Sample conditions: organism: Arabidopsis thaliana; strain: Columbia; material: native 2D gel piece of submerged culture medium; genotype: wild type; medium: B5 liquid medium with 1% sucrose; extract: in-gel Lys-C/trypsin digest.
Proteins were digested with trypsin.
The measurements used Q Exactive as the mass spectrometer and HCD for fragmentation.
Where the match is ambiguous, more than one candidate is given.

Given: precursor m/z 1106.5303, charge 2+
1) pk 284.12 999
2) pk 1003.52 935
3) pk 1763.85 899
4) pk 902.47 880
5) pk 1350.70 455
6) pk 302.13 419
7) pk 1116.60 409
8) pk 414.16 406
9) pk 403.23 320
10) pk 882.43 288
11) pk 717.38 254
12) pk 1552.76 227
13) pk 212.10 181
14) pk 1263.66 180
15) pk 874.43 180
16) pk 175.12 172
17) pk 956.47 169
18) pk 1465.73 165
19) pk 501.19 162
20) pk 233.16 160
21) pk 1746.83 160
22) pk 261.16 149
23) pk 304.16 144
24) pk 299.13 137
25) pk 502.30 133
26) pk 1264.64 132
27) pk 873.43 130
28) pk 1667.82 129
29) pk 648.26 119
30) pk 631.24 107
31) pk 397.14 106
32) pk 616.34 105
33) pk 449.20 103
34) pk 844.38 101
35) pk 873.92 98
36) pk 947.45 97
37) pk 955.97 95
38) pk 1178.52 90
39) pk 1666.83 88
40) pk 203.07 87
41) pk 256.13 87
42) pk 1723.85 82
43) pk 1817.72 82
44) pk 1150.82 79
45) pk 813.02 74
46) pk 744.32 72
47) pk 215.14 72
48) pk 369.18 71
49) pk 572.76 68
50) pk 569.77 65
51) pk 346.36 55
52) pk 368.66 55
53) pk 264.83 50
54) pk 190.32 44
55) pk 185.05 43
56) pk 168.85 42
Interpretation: DSVFPNSDSFLTGQTNVVER (0.99)
Formula: C95H146N26O35
Calculated monoisotopic mass: 2211.0444 Da
Error: +0.7 ppm
Cleavages seen: 16 of 19
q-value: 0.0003
Observed mass: 2211.046 Da
Peaks accounted for: 175.12 -> y1; 185.05 -> b2-H2O; 203.07 -> b2; 212.10 -> int. PN; 215.14 -> int. LT; 233.16 -> int. FL-CO; 261.16 -> int. FL; 284.12 -> b3-H2O; 299.13 -> int. PNS; 302.13 -> b3; 304.16 -> y2; 403.23 -> y3; 414.16 -> int. PNSD; 449.20 -> b4; 501.19 -> int. PNSDS; 502.30 -> y4; 616.34 -> y5; 648.26 -> int. PNSDSF; 717.38 -> y6; 873.43 -> y16-H2O++; 873.92 -> y16-NH3++; 882.43 -> y16++; 902.47 -> y8; 947.45 -> y17-NH3++; 955.97 -> y17++; 956.47 -> y17++ isotope; 1003.52 -> y9; 1116.60 -> y10; 1263.66 -> y11; 1350.70 -> y12; 1465.73 -> y13; 1552.76 -> y14; 1746.83 -> y16-NH3; 1763.85 -> y16